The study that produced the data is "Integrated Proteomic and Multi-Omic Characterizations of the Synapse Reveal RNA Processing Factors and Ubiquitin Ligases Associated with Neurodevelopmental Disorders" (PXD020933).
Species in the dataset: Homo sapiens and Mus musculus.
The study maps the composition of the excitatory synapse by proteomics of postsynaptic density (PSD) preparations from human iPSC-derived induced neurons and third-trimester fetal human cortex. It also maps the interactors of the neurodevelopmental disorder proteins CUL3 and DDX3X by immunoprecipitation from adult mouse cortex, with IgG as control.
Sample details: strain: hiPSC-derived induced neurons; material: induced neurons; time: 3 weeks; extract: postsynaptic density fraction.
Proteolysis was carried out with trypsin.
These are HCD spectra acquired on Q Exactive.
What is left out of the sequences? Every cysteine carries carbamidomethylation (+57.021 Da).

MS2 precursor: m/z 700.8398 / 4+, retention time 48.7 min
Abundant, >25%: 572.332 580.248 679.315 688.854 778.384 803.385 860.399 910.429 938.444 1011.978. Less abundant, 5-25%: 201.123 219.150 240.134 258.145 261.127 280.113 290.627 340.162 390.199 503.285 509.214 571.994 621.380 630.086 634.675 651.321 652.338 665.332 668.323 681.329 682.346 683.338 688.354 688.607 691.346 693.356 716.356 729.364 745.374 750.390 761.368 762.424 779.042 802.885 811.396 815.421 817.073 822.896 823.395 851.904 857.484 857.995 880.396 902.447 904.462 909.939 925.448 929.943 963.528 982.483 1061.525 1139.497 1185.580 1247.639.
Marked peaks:
390.199	y3
503.285	y4
1247.639	y10
688.354	y11(2+)
745.374	y12(2+)
802.885	y13(2+)
860.399	y14(2+)
909.939	y15(2+)
938.444	y16(2+)
1011.978	y17(2+)
1061.525	y18(2+)
509.214	b4
580.248	b5
290.627	b5(2+)
679.315	b6
340.162	b6(2+)
778.384	b7
925.448	b8
982.483	b9
258.145	y2-18
929.943	y16-17(2+)
761.368	b7-17
651.321	a6
750.390	a7
688.854	y11(2+) iso1
803.385	y13(2+) iso1
Putative peptide: HQDQAVVFGVDDNQDYNRPVINEK (confidence 99%)
PTMs: none
Formula: C120H182N36O42
Precursor error: +3.2 ppm
Share of listed intensity explained: 56%
Cleavages seen: 13 of 23
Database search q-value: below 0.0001
Protein: Isoform 2 of Centrosomal protein of 170 kDa (CEP170, Q5SW79-2)
Position in protein: 419-442
Protein's organism: Homo sapiens